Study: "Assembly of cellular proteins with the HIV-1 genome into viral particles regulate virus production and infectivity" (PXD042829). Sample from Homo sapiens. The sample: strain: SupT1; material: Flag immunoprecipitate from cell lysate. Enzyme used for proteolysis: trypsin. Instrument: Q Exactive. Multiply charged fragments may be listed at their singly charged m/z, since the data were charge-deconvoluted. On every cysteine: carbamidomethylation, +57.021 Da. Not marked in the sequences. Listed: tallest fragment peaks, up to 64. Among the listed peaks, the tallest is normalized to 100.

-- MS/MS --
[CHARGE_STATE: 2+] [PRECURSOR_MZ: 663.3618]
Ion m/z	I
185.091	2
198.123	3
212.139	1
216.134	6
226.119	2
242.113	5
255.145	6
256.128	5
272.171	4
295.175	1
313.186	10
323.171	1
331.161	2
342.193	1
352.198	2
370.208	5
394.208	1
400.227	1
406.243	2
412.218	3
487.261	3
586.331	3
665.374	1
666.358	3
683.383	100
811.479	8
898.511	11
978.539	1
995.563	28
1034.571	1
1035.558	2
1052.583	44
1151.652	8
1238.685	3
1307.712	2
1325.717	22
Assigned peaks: 185.091 internal-PS, 198.123 internal-QP-CO, 216.134 internal-SK, 226.119 internal-QP, 242.113 internal-GPS, 255.145 y2-NH3+, 256.128 b3-H2O+, 272.171 y2+, 295.175 internal-PSK-H2O, 313.186 internal-PSK, 331.161 b4+, 342.193 y6++, 370.208 internal-GPSK, 400.227 y3+, 406.243 y7++, 412.218 internal-PVSQ, 487.261 y4+, 586.331 y5+, 665.374 y6-H2O+, 666.358 y6-NH3+, 683.383 y6+, 811.479 y7+, 898.511 y8+, 978.539 y9-NH3+, 995.563 y9+, 1034.571 y10-H2O+, 1035.558 y10-NH3+, 1052.583 y10+, 1151.652 y11+, 1238.685 y12+, 1325.717 precursor+
Candidates, best first: {"SSVGPSKPVSQPR": 0.99}
Calculated monoisotopic mass: 1324.7099 Da | Precursor error: -0.7 ppm | Explained intensity: 97% | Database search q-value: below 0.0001 | Taxon: Homo sapiens